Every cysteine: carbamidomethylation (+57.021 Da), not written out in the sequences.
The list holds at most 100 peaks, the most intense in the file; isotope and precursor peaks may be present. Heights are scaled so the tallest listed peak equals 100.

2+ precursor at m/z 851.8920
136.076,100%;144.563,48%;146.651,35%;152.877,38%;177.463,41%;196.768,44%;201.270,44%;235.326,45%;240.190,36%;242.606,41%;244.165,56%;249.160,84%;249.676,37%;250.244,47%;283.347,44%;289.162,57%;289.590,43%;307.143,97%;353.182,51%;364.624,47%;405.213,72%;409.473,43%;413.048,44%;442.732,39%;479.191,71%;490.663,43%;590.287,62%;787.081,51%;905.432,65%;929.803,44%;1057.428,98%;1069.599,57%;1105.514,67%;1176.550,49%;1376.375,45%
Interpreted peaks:
307.143	y2 +CK
479.191	y4 +GD
1057.428	y9
405.213	b3 +YIQ
249.160	a2
136.076	immonium Y
Top hit: YIQQLAQEYSGDCK
Reliability: highly likely, 90%
Mods: only the fixed ones
Formula: C73H111N19O26S
Calculated mass: 1701.7668 Da
Intensity explained: 28%
Cleavages seen: 4 of 13
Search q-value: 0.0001
From protein: UBR-type domain-containing protein (ubr4, A0A8P4GFQ3)
Protein positions: 3824-3837
Protein's organism: Dicentrarchus labrax
Neutral mass: 1701.769 Da
Residues whose order the peaks leave open: Y1-Q3, Q4-L5, A6-S10, G11-D12, C13-K14

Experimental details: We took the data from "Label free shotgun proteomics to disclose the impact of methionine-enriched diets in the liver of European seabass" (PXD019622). Material from Dicentrarchus labrax was analysed. Recorded for this sample: material: liver; time: 85 days of feeding. Digestion of the proteins employed trypsin. MS used: Q Exactive.